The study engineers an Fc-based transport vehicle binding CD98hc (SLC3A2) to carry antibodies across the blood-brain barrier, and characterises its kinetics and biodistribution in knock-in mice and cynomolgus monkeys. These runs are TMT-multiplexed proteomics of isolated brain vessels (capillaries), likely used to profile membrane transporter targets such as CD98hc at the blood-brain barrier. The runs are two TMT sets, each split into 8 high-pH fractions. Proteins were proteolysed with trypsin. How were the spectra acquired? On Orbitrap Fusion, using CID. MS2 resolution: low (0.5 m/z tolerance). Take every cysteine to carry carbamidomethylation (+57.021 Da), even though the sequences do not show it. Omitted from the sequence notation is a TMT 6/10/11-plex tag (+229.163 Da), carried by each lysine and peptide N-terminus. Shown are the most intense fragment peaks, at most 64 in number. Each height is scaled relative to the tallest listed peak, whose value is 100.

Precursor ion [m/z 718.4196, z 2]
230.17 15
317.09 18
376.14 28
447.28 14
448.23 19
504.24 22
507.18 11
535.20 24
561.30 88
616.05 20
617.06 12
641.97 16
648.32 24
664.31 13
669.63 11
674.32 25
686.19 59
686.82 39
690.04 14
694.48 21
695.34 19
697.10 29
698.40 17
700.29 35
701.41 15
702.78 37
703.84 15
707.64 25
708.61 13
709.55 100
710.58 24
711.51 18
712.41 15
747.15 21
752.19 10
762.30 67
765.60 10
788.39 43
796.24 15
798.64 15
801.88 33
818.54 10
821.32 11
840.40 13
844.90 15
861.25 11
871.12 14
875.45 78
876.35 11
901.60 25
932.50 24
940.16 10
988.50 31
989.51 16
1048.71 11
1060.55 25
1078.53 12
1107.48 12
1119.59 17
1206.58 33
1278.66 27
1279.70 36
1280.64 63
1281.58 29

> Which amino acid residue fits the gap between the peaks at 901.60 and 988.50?
A residue mass of 87.03, that of serine (S), matches the observed gap of 86.90.

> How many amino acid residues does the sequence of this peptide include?
The peptide is 10 residues long.

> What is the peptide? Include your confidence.
SMSLNIGGAK
Posterior probability: 0.99

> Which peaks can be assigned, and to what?
317.09 b1, 376.14 y1, 447.28 y2, 448.23 b2, 504.24 y3, 507.18 a3, 535.20 b3, 561.30 y4, 648.32 b4, 674.32 y5, 709.55 precursor-H2O^2, 762.30 b5, 788.39 y6, 875.45 b6, 876.35 b6 iso1, 901.60 y7, 932.50 b7, 988.50 y8, 1060.55 b9, 1119.59 y9